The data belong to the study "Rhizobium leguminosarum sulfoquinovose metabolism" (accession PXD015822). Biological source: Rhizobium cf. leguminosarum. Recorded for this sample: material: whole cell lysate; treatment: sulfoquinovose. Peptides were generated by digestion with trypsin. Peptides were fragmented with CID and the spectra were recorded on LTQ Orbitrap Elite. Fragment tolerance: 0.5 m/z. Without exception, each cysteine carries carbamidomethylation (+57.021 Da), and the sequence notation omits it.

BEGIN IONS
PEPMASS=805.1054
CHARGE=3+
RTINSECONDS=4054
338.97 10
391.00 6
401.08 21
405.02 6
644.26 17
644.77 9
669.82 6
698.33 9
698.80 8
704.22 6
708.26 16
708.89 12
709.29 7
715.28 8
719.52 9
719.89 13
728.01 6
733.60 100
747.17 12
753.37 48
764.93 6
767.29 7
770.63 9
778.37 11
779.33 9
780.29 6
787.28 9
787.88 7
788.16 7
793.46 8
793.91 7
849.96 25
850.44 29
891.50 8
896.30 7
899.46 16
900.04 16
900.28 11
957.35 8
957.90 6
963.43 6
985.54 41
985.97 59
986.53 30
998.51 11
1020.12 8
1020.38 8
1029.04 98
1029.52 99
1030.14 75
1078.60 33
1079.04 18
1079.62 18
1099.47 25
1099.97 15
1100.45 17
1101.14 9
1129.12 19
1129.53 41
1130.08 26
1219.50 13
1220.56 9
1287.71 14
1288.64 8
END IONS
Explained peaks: 778.37 y6 | 891.50 y7 | 1287.71 y11 | 644.26 y11++ | 708.26 y12++ | 764.93 y13++ | 850.44 y15++ | 899.46 y16++ | 957.35 y17++ | 985.97 y18++ | 1029.52 y19++ | 1078.60 y20++ | 719.52 y20+++ | 1129.53 y21++ | 715.28 b8 | 998.51 b11 | 669.82 b14++ | 1020.12 y19-H2O++ | 1288.64 y11 M+1
Assignment: GVTVSGDVGLIKPDIAIYETHTK
P(correct): 0.65
Lower-ranked matches: GVTVSGDVGLIKPDLAIYETHTK, probability 0.30
These differ only by I and L, which have the same mass.